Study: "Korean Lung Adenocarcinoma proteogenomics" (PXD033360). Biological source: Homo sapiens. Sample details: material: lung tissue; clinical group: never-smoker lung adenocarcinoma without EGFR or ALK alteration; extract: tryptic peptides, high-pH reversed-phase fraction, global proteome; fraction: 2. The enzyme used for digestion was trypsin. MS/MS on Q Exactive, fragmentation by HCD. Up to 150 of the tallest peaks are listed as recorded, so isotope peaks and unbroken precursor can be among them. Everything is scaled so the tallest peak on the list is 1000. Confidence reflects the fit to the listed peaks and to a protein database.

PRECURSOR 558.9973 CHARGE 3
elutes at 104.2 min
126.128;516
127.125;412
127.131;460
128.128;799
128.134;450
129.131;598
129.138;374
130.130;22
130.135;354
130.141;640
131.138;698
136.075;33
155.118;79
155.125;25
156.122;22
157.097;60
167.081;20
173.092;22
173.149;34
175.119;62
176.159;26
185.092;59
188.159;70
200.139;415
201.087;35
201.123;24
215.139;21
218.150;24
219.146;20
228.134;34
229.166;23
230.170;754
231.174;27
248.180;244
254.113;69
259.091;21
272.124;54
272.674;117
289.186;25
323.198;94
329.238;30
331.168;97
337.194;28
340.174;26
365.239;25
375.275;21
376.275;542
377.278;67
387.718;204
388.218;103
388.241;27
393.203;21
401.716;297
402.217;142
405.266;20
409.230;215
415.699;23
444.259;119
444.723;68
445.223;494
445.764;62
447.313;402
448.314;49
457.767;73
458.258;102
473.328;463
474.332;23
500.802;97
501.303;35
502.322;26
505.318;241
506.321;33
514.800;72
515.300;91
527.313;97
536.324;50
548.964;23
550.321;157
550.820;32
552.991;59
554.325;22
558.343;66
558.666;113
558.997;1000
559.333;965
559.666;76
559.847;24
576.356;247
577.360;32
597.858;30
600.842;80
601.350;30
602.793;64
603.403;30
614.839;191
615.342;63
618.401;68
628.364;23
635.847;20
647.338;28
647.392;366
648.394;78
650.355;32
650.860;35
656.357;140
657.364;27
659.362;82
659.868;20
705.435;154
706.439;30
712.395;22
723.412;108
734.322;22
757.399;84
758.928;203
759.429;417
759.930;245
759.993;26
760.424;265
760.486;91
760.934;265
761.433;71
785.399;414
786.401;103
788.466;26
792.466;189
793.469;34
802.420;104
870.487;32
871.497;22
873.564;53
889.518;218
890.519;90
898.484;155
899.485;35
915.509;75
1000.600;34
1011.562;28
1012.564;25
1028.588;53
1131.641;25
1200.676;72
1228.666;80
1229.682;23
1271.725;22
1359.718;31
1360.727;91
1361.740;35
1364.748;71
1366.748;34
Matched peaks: 126.128: reporter ion, 127.125: reporter ion, 127.131: reporter ion, 128.128: reporter ion, 128.134: reporter ion, 129.131: reporter ion, 129.138: reporter ion, 130.130: reporter ion, 130.135: reporter ion, 130.141: reporter ion, 131.138: reporter ion, 230.170: tag ion, 231.174: tag ion M+1, 272.124: internal AQ(deam)A, 272.674: b3++, 337.194: b4++, 376.275: y1, 377.278: y1 M+1, 388.241: b2, 393.203: b5-NH3++, 401.716: b5++, 402.217: b5++ M+1, 447.313: y2, 448.314: y2 M+1, 458.258: b6++, 514.800: b7++, 515.300: b7++ M+1, 527.313: b3-NH3, 550.321: b8++, 550.820: b8++ M+1, 552.991: parent-H2O+++, 558.343: y3-H2O, 558.997: parent+++, 559.333: parent+++ M+1, 559.666: parent+++ M+2, 576.356: y3, 577.360: y3 M+1, 614.839: b9++, 615.342: b9++ M+1, 647.392: y4, 648.394: y4 M+1, 650.355: b10++, 650.860: b10++ M+1, 656.357: b4-NH3, 657.364: b4-NH3 M+1, 760.486: y5, 785.399: b5-NH3, 786.401: b5-NH3 M+1, 802.420: b5, 873.564: y6, 898.484: b6-NH3, 899.485: b6-NH3 M+1, 915.509: b6, 1000.600: a7, 1011.562: b7-NH3, 1012.564: b7-NH3 M+1, 1028.588: b7, 1131.641: y8, 1200.676: a9, 1228.666: b9
Sequences that fit:
* (tmt)-ASREEILAQ(deam)AK(tmt) [0.99]
Modified residues: a TMT 6/10/11-plex tag on the N-terminus, deamidation on Q9 and a TMT 6/10/11-plex tag on K11 | Theoretical neutral mass: 1673.9718 Da | Precursor mass error: -1.0 ppm | Matched intensity: 63% | Backbone bonds with an ion: 9 of 10 | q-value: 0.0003 | Neutral mass: 1673.970 Da